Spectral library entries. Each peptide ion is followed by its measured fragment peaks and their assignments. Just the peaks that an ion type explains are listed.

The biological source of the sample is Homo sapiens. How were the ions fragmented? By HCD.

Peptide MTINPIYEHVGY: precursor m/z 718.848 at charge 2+
215.09 / 10000 b2-H2O
977.47 / 7900 y8
739.38 / 7383 internal-PIYEHV
328.17 / 6748 b3-H2O
640.31 / 6602 internal-PIYEH
233.10 / 6245 b2
205.10 / 4905 a2
767.34 / 4302 y6
430.17 / 4080 internal-YEH
475.23 / 3979 y4
529.24 / 3459 internal-YEHV
228.13 / 2917 internal-IN
187.14 / 2815 internal-TI-CO
329.18 / 2367 internal-TIN
237.14 / 2274 internal-HV
110.07 / 2206 immonium H
604.27 / 2158 y5
136.08 / 2126 immonium Y
267.11 / 1947 internal-EH
1091.52 / 1709 y9
215.14 / 1692 internal-TI
503.25 / 1584 internal-PIYE
586.26 / 1575 y5-H2O
366.18 / 1547 internal-EHV
489.24 / 1409 y8++
182.08 / 1344 y1
209.14 / 1298 internal-HV-CO
249.10 / 1274 internal-EH-H2O
959.47 / 1207 y8-H2O
How sure: confident, 99%